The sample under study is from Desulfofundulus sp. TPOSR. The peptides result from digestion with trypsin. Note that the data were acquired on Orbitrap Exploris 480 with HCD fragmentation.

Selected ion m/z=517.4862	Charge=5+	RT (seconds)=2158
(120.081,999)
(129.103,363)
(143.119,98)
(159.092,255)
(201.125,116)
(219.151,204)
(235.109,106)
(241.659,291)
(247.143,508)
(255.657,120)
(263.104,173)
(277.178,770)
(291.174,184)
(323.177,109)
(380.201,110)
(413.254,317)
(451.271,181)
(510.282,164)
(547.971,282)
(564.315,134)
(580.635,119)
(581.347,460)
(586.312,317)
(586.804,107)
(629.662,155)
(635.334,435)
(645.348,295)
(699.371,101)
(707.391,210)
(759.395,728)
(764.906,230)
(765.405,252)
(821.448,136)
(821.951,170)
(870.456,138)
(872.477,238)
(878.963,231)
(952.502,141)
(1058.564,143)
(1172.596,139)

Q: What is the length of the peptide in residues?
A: Residues: 22.

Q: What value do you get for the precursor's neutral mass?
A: That works out to 2582.395 Da: (m/z − 1.00728) × 5.

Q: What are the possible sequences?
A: VAKNPAVFDLDKLNWLNGHYIR
Estimated probability: 99%
Not ruled out: none

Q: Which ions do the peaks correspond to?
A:
120.081	imm. F
143.119	a2
159.092	imm. W
235.109	FD-CO internal
247.143	b5-NH3++
255.657	b5++
263.104	FD internal
291.174	b6++
323.177	y5++
380.201	y6++
413.254	b4
451.271	y3
510.282	y12+++
547.971	y13+++
564.315	b6-NH3
581.347	b6
586.312	y14+++
586.804	y9++
635.334	y15+++
645.348	y5
707.391	y11++
759.395	y6
764.906	y12++
765.405	y12++ isotope
821.448	y13++
821.951	y13++ isotope
870.456	y14-NH3++
872.477	y7
878.963	y14++
952.502	y15++
1058.564	y8
1172.596	y9

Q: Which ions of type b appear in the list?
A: b4, b5 and b6.